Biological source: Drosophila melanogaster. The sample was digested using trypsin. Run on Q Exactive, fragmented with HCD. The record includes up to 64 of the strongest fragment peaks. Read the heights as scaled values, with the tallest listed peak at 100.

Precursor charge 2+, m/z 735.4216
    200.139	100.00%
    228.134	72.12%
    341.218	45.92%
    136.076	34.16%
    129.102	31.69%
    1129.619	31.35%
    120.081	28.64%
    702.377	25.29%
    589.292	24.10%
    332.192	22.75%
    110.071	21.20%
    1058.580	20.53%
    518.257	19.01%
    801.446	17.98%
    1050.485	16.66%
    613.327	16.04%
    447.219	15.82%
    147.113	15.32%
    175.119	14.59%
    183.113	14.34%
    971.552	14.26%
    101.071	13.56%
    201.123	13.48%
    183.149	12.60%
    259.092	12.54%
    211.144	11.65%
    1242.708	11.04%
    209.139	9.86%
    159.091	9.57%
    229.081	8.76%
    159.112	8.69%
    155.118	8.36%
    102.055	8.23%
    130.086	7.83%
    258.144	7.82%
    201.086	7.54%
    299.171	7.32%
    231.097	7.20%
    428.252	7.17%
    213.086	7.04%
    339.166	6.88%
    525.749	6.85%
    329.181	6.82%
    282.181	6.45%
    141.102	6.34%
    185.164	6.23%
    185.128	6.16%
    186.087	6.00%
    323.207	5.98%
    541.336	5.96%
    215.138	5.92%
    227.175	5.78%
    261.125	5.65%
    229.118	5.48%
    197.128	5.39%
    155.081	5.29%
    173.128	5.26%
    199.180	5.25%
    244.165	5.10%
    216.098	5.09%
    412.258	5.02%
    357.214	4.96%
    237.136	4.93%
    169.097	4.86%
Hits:
#1 NLIASGLVLAADGQK | very high, 99%
Modifications: none; Calculated monoisotopic mass: 1468.8249 Da; Matched intensity: 60%; Backbone bonds with an ion: 11 of 14; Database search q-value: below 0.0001; Protein match: Isoleucine--tRNA ligase, cytoplasmic (IleRS, Q8MSW0); Organism: Drosophila melanogaster; Residues the ladder does not order: N1-L2, G6-L7, G13-Q14
Assigned peaks:
imm(Q)	101.071
y1-H2O	129.102
y1-NH3	130.086
y1	147.113
int. IA	185.128
int. GQ	186.087
int. LI-CO	199.180
a2	200.139
int. ASG	216.098
int. LI	227.175
b2	228.134
y2-NH3	258.144
b3-H2O	323.207
int. IASG	329.181
y3	332.192
b3	341.218
int. SGLV	357.214
b4	412.258
y4	447.219
y5	518.257
y6	589.292
y7	702.377
y8	801.446
y10	971.552
y11	1058.580
y12	1129.619
y13	1242.708